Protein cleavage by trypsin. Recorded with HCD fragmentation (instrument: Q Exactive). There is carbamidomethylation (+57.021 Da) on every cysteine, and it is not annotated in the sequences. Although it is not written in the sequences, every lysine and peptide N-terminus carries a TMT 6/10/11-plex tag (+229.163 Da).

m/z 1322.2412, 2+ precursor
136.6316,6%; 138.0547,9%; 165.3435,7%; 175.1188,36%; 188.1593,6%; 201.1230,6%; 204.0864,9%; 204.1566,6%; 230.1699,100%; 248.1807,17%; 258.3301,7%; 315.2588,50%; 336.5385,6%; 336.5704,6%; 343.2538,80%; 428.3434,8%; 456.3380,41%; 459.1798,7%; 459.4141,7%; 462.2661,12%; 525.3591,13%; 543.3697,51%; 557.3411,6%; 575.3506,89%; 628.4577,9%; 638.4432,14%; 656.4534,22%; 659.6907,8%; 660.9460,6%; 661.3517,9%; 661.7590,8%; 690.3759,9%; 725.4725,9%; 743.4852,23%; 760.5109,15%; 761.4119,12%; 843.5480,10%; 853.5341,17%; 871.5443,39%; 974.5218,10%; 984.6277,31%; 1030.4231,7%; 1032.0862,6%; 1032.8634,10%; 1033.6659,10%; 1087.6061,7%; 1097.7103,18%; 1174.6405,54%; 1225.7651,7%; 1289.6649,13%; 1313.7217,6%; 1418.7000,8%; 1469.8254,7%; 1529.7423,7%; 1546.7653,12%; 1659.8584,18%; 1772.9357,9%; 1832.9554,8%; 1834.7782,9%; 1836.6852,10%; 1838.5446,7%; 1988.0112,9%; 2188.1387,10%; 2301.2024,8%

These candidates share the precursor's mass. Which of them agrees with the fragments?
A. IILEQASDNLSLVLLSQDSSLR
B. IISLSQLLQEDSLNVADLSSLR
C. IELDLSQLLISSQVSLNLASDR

Final answer: B, IISLSQLLQEDSLNVADLSSLR.

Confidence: high, 99%
Peak annotations: y(1) at 175.1188 | int. IS at 201.1230 | cleaved tag at 230.1699 | a(1) at 315.2588 | b(1) at 343.2538 | a(2) at 428.3434 | b(2) at 456.3380 | y(4) at 462.2661 | b(3)-H2O at 525.3591 | b(3) at 543.3697 | y(5)-H2O at 557.3411 | y(5) at 575.3506 | a(4) at 628.4577 | b(4)-H2O at 638.4432 | b(4) at 656.4534 | y(6) at 690.3759 | b(5)-H2O at 725.4725 | b(5) at 743.4852 | y(7) at 761.4119 | a(6) at 843.5480 | b(6)-H2O at 853.5341 | b(6) at 871.5443 | y(9) at 974.5218 | b(7) at 984.6277 | y(10) at 1087.6061 | b(8) at 1097.7103 | y(11) at 1174.6405 | b(9) at 1225.7651 | y(12) at 1289.6649 | p-NH3^2 at 1313.7217 | y(13) at 1418.7000 | b(11) at 1469.8254 | y(14)-NH3 at 1529.7423 | y(14) at 1546.7653 | y(15) at 1659.8584 | y(16) at 1772.9357 | y(18) at 1988.0112 | y(20) at 2188.1387